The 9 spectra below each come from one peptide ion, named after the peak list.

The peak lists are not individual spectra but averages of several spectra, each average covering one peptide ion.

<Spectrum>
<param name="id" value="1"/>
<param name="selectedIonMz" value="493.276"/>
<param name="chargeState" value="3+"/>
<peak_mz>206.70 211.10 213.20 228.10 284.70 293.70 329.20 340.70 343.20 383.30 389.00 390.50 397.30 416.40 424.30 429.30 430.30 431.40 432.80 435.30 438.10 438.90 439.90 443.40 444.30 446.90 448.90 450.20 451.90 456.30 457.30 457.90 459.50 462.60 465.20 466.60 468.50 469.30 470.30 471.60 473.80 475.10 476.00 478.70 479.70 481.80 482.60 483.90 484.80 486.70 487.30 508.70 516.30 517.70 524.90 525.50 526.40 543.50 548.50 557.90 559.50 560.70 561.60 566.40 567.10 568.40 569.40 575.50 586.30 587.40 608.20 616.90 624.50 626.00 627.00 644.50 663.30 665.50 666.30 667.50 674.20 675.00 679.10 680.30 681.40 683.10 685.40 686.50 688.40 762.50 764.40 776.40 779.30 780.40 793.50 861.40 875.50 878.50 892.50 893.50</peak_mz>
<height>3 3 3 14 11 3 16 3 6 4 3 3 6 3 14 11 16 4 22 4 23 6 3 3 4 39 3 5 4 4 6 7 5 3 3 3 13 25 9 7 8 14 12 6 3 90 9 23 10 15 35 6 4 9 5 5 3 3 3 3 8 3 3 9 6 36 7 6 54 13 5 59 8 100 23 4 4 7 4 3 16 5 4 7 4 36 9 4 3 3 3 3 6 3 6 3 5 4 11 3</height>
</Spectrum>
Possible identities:
1. LNDTVHIVVGTPGR: 99%
Matched intensity: 49%
Peak annotations: y3 = 329.20, y4 = 430.30, y5 = 487.30, y6 = 586.30, y7 = 685.40, y9^2 = 468.50, y10^2 = 517.70, y11^2 = 568.40, y12^2 = 626.00, y13^2 = 683.10, b2 = 228.10, b4 = 444.30, b6 = 680.30, b7 = 793.50, b8 = 892.50, b8^2 = 446.90, y5-H2O = 469.30, y12-H2O^2 = 616.90, b11-H2O^2 = 566.40, y4 13C = 431.40, y5-H2O 13C = 470.30, y6 13C = 587.40, y7 13C = 686.50, b8 13C = 893.50

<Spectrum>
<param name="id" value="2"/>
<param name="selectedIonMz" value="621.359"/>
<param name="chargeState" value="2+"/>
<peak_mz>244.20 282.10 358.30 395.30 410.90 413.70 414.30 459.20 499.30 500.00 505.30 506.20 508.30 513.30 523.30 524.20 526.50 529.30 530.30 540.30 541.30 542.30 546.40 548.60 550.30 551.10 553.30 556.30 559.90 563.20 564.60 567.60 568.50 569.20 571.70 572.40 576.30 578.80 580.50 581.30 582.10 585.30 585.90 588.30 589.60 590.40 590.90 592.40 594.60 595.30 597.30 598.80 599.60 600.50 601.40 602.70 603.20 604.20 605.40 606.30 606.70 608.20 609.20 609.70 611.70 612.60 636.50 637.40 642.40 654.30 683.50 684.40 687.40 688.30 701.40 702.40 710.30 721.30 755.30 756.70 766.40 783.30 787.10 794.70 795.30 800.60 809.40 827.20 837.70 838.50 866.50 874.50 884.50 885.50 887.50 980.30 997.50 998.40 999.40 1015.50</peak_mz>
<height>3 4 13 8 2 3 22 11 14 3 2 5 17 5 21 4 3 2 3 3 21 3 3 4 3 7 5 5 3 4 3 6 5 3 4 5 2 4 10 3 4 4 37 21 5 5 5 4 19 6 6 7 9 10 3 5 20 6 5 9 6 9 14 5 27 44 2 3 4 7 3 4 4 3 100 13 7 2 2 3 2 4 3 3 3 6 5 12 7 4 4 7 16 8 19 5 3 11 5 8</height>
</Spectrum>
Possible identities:
1. LLQSVIETNPK: 99%
Matched intensity: 45%
Peak annotations: y2 = 244.20, y3 = 358.30, y4 = 459.20, y5 = 588.30, y6 = 701.40, y8 = 887.50, y9 = 1015.50, y9^2 = 508.30, b5 = 541.30, b8 = 884.50, y6-NH3 = 684.40, y9-H2O = 997.50, y9-H2O^2 = 499.30, b5-H2O = 523.30, b6-H2O = 636.50, b6-NH3 = 637.40, b7-NH3 = 766.40, b8-H2O = 866.50, a4 = 414.30, precursor-H2O^2 = 612.60, b5-H2O 13C = 524.20, b5 13C = 542.30, y6 13C = 702.40, b8 13C = 885.50

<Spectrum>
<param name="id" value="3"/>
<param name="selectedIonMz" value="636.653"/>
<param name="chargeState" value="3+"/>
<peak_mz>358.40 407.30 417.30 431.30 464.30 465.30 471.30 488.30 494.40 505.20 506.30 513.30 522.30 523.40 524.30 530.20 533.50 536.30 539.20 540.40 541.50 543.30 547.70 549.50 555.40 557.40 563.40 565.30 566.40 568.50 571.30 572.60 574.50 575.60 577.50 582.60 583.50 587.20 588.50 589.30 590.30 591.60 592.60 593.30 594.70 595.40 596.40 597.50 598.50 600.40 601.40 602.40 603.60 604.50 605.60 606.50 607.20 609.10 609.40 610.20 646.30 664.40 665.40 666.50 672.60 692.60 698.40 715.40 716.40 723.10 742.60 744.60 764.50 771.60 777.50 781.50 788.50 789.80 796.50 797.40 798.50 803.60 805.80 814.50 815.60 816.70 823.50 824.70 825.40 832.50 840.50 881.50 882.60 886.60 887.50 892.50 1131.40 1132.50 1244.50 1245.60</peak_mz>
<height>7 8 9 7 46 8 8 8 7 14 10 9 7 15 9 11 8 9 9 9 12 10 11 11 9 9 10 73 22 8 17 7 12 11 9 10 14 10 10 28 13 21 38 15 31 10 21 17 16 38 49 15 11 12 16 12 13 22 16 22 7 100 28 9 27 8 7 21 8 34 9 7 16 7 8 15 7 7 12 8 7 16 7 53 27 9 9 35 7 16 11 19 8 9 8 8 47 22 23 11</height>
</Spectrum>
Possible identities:
1. IMDQGGLVSDDIVTGM[Oxidation]IK: 99%
Matched intensity: 38%
Peak annotations: y3 = 407.30, y4 = 464.30, y5 = 565.30, y6 = 664.40, y7 = 777.50, y8 = 892.50, y10^2 = 547.70, y16^2 = 832.50, b4 = 488.30, b7 = 715.40, b8 = 814.50, b11 = 1131.40, b13^2 = 672.60, b14^2 = 723.10, b16^2 = 824.70, b17^2 = 881.50, y6-H2O = 646.30, b7-NH3 = 698.40, y4 13C = 465.30, y6 13C = 665.40, b7 13C = 716.40, b8 13C = 815.60, b11 13C = 1132.50

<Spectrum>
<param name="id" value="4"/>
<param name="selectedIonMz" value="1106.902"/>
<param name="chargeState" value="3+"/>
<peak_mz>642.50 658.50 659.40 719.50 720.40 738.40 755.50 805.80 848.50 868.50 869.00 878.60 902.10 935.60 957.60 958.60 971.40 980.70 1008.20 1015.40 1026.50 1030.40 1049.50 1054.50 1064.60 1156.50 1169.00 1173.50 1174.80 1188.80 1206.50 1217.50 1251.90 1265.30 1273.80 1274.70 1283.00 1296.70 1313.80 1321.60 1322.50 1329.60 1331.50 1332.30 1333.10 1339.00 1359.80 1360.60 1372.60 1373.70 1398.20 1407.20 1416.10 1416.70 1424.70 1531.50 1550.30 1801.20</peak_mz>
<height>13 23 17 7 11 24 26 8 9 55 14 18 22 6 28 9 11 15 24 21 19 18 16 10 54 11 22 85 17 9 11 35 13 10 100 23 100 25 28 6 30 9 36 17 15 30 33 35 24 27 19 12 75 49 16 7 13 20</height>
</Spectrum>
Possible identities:
1. ILNLSTLPNGVEYNGQM[Oxidation]VSVGTFPIGIDPEK: 90%
Matched intensity: 54%
Peak annotations: y6 = 658.50, y8 = 868.50, y11 = 1173.50, y24^2 = 1283.00, y25^2 = 1339.00, b6 = 642.50, b7 = 755.50, b12 = 1251.90, b18^2 = 980.70, b25^2 = 1331.50, b27^2 = 1416.10, y24-H2O^2 = 1273.80, b7-NH3 = 738.40, b16-H2O^2 = 848.50, b20-H2O^2 = 1064.60, b23-H2O^2 = 1217.50, b25-H2O^2 = 1322.50, y9 or b19-H2O^2 = 1015.40, y13 or b26^2 = 1359.80

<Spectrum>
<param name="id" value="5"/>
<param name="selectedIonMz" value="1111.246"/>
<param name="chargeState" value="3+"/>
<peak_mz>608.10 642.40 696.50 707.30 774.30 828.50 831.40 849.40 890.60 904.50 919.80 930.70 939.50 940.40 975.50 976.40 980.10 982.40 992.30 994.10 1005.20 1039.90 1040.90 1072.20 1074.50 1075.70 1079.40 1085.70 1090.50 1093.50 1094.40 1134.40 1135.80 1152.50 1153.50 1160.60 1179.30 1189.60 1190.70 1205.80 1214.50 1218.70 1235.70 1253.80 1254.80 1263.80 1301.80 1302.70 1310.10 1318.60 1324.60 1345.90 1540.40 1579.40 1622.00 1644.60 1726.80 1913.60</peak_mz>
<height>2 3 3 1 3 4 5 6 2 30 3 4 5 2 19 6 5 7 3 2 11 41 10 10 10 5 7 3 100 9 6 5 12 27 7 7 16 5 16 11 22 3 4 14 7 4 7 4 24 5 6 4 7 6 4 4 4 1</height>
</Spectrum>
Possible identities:
1. LIVTNTAPQTITPSGC[Carbamidomethyl]FDIIDVAPTFAEAIR: 90%
Matched intensity: 69%
Peak annotations: y8 = 904.50, y9 = 975.50, y10 = 1074.50, y11 = 1189.60, y16^2 = 919.80, y19^2 = 1039.90, y20^2 = 1090.50, y24^2 = 1310.10, y25^2 = 1345.90, b6 = 642.40, b11 = 1152.50, b12 = 1253.80, b20^2 = 1072.20, b22^2 = 1179.30, b23^2 = 1214.50, b30^2 = 1579.40, b7-NH3 = 696.50, b11-NH3 = 1135.80, b12-H2O = 1235.70, b23-H2O^2 = 1205.80, y9 13C = 976.40, y10 13C = 1075.70, b11 13C = 1153.50, b12 13C = 1254.80

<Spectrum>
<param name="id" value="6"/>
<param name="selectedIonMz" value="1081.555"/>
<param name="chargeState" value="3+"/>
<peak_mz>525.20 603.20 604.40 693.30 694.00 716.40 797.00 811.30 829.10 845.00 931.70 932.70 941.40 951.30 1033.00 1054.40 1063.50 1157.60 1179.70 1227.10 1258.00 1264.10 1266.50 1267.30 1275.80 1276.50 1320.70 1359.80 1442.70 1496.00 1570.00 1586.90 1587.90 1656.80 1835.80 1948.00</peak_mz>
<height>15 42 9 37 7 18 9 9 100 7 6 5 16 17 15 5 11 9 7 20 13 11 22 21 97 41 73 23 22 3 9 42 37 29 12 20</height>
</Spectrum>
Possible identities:
1. QADPLPAPPPPPPPTLPPQSTNTSQLPM[Oxidation]PSR: 90%
Matched intensity: 71%
Peak annotations: y5 = 603.20, y6 = 716.40, y8 = 931.70, y15 = 1656.80, y15^2 = 829.10, y19^2 = 1033.00, y23^2 = 1227.10, y26^2 = 1359.80, b5 = 525.20, b7 = 693.30, b16 = 1586.90, b25^2 = 1264.10, b26^2 = 1320.70, b28^2 = 1442.70, b11-H2O = 1063.50, y24^2 or b13 = 1275.80, b16 13C = 1587.90

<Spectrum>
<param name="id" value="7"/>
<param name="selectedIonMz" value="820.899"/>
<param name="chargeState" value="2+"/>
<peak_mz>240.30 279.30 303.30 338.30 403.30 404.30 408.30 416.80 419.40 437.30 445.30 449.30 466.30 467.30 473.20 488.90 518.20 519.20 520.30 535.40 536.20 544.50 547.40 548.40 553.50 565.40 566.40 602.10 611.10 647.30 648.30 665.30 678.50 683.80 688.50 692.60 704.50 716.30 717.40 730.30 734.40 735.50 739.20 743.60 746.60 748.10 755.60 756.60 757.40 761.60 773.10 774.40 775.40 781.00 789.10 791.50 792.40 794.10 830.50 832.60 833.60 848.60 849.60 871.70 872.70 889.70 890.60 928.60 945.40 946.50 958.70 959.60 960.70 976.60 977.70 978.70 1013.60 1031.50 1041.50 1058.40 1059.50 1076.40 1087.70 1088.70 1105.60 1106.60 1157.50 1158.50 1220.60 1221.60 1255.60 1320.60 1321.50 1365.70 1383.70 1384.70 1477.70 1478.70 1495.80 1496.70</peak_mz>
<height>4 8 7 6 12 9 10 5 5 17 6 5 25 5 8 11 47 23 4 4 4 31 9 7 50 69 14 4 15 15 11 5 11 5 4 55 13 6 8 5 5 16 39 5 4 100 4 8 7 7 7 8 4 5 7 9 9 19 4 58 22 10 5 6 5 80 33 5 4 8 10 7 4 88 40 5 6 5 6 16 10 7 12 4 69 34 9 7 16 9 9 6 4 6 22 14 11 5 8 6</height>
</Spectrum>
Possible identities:
1. QEYDESGPGIVYRK: 99%
Matched intensity: 73%
Peak annotations: y2 = 303.30, y3 = 466.30, y4 = 565.40, y5 = 678.50, y6 = 735.50, y7 = 832.60, y7^2 = 416.80, y8 = 889.70, y8^2 = 445.30, y9 = 976.60, y9^2 = 488.90, y10 = 1105.60, y10^2 = 553.50, y11 = 1220.60, y11^2 = 611.10, y12 = 1383.70, y12^2 = 692.60, b4 = 536.20, b5 = 665.30, b10 = 1076.40, y3-NH3 = 449.30, y4-H2O = 547.40, y6-H2O = 717.40, y10-H2O = 1087.70, y10-H2O^2 = 544.50, y12-H2O = 1365.70, y13-NH3 = 1495.80, b3-H2O = 403.30, b4-H2O = 518.20, b5-H2O = 647.30, b6-H2O = 734.40, b9-H2O = 945.40, b10-H2O = 1058.40, b11-H2O = 1157.50, b12-H2O = 1320.60, b13-NH3 = 1477.70, b13^2 or y13-H2O^2 = 748.10, y3 13C = 467.30, y4 13C = 566.40, y7 13C = 833.60, y8 13C = 890.60, y9 13C = 977.70, y10 13C = 1106.60, y11 13C = 1221.60, y12 13C = 1384.70, b13-NH3 13C = 1478.70, y13-NH3 13C = 1496.70

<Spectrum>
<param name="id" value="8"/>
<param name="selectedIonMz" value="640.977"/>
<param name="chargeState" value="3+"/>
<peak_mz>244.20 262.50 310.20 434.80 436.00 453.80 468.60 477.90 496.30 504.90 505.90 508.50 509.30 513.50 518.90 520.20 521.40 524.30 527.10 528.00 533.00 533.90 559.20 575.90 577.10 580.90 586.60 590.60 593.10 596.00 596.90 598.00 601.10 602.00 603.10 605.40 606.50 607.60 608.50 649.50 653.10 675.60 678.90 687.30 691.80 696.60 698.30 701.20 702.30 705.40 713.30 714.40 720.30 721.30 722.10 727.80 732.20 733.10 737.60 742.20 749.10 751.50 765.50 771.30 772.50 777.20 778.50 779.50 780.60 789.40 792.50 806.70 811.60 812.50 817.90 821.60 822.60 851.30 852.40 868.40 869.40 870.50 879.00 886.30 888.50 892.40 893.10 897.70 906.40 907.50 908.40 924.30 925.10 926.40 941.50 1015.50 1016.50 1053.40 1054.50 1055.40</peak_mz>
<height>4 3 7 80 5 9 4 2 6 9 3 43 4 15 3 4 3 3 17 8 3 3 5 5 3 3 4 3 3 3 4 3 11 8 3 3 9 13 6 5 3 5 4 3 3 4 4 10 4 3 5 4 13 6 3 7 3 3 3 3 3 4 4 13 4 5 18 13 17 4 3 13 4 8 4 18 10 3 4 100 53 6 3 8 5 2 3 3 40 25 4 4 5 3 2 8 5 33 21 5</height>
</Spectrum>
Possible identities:
1. KYDLEAWFPFQGEYK: 99%
Matched intensity: 55%
Peak annotations: y2 = 310.20, y4 = 496.30, y6 = 771.30, y7 = 868.40, y7^2 = 434.80, y8 = 1015.50, y8^2 = 508.50, y9^2 = 601.10, y11^2 = 701.20, b4 = 520.20, b6 = 720.30, b7 = 906.40, b7^2 = 453.80, b8 = 1053.40, b8^2 = 527.10, b6 13C = 721.30, y7 13C = 869.40, b7 13C = 907.50, y8 13C = 1016.50, b8 13C = 1054.50

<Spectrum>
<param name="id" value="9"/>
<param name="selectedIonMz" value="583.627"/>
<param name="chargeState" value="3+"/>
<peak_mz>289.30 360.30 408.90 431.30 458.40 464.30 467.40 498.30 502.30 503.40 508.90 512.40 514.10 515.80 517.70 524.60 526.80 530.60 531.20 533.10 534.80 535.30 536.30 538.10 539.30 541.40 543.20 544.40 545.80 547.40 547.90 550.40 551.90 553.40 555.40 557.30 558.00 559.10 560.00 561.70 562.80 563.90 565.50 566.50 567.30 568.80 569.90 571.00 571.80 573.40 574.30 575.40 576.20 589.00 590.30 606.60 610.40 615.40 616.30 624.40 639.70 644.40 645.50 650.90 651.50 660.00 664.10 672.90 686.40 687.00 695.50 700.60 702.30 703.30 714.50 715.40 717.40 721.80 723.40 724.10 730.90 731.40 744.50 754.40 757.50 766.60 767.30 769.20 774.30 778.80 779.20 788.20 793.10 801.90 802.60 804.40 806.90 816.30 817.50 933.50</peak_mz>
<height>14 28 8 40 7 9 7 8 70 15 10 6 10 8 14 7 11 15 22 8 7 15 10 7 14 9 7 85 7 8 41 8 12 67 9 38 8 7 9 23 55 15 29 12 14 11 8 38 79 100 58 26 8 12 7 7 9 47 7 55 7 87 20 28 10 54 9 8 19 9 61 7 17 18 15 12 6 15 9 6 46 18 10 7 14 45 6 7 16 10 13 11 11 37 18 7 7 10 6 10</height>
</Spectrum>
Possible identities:
1. SSETGKDVETAAAAAAAAK: 99%
Matched intensity: 46%
Peak annotations: y3 = 289.30, y4 = 360.30, y5 = 431.30, y6 = 502.30, y7 = 573.40, y8 = 644.40, y10^2 = 408.90, y15^2 = 672.90, y16^2 = 723.40, y17^2 = 788.20, b6 = 590.30, b8 = 804.40, b9 = 933.50, b9^2 = 467.40, b10^2 = 517.70, b11^2 = 553.40, b12^2 = 589.00, b13^2 = 624.40, b14^2 = 660.00, b15^2 = 695.50, b16^2 = 730.90, b17^2 = 766.60, b18^2 = 801.90, y7-H2O = 555.40, b11-H2O^2 = 544.40, y6 13C = 503.40, y8 13C = 645.50

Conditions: The sample comes from Schizosaccharomyces pombe. Fragmentation = CID. The fragment scans are low resolution (about ±0.5 m/z).